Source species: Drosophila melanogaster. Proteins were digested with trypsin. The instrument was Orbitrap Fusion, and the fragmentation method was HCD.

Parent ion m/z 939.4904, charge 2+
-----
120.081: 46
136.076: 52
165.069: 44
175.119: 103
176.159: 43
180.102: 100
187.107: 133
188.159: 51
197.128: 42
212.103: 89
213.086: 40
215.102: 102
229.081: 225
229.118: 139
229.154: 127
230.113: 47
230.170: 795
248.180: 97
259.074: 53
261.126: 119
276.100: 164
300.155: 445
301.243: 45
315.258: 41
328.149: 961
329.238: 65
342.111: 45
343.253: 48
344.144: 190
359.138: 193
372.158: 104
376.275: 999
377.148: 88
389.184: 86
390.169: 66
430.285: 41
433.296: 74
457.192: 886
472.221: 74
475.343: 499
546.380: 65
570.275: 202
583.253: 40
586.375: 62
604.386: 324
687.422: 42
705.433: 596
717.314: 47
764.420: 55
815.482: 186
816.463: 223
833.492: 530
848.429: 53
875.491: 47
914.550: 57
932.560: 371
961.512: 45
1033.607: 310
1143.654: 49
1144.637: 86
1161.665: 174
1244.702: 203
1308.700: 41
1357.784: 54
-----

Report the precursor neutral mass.
A neutral mass of 1876.966 Da follows from (m/z − 1.00728) × 2.

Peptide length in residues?
Length: 14 residues.

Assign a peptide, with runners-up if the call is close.
[+42.0106]-ADVEIM[+15.9949]QTVQTEVK[+229.1629]
Assignment confidence: 0.99

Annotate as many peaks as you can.
187.107 [internal DV-CO] | 212.103 [internal QT-H2O] | 215.102 [internal DV] | 229.081 [b2] | 229.118 [internal VE] | 230.113 [internal QT] | 230.170 [tag ion] | 261.126 [internal IM[+15.9949]] | 276.100 [internal M[+15.9949]Q] | 300.155 [a3] | 328.149 [b3] | 344.144 [internal DVE] | 359.138 [internal M[+15.9949]QT-H2O] | 372.158 [internal EIM[+15.9949]-H2O] | 376.275 [y1] | 377.148 [internal M[+15.9949]QT] | 389.184 [internal IM[+15.9949]Q] | 390.169 [internal EIM[+15.9949]] | 457.192 [b4] | 475.343 [y2] | 570.275 [b5] | 586.375 [y3-H2O] | 604.386 [y3] | 687.422 [y4-H2O] | 705.433 [y4] | 717.314 [b6] | 815.482 [y5-H2O] | 816.463 [y5-NH3] | 833.492 [y5] | 914.550 [y6-H2O] | 932.560 [y6] | 1033.607 [y7] | 1143.654 [y8-H2O] | 1144.637 [y8-NH3] | 1161.665 [y8] | 1244.702 [y9-CH4SO] | 1308.700 [y9] | 1357.784 [y10-CH4SO]